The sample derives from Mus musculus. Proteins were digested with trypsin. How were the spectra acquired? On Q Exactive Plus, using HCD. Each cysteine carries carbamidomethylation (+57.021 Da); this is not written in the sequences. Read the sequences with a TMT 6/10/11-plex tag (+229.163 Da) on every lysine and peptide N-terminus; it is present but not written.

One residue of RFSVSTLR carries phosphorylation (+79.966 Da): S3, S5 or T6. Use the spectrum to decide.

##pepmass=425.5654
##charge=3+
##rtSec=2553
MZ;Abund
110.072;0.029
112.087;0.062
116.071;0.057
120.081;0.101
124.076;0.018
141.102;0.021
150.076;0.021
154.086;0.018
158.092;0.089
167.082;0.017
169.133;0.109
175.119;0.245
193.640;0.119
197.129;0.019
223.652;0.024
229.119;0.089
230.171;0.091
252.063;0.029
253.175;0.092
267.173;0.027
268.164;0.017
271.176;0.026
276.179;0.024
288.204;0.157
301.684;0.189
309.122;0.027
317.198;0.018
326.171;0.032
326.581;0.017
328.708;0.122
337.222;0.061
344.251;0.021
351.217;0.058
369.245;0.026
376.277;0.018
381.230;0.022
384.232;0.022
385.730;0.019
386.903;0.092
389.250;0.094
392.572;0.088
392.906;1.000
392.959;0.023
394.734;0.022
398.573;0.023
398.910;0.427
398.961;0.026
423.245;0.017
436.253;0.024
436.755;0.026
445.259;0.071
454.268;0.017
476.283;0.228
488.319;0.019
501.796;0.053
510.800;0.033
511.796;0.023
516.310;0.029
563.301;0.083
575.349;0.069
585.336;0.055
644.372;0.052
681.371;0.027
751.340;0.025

Take y4 at 476.283 and y5 at 575.349: this evidence fits S3 and not S5. With the modification on S3 there is a fit to y3 at 389.250, y4 at 476.283 and y5 at 575.349; with it on T6 there is not. The modified site is S3, giving RFS(+79.97)VSTLR.

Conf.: 99%
Fragment ions: 175.119 y1, 288.204 y2, 389.250 y3, 476.283 y4, 575.349 y5, 193.640 b1 2+, 267.173 b2 2+, 158.092 y1-NH3, 271.176 y2-NH3, 644.372 y6-H3PO4, 516.310 b2-NH3, 301.684 b3-H3PO4 2+, 351.217 b4-H3PO4 2+, 394.734 b5-H3PO4 2+, 445.259 b6-H3PO4 2+, 501.796 b7-H3PO4 2+, 392.906 parent-H3PO4 3+, 112.087 imm. R-NH3, 120.081 imm. F, 230.171 intact tag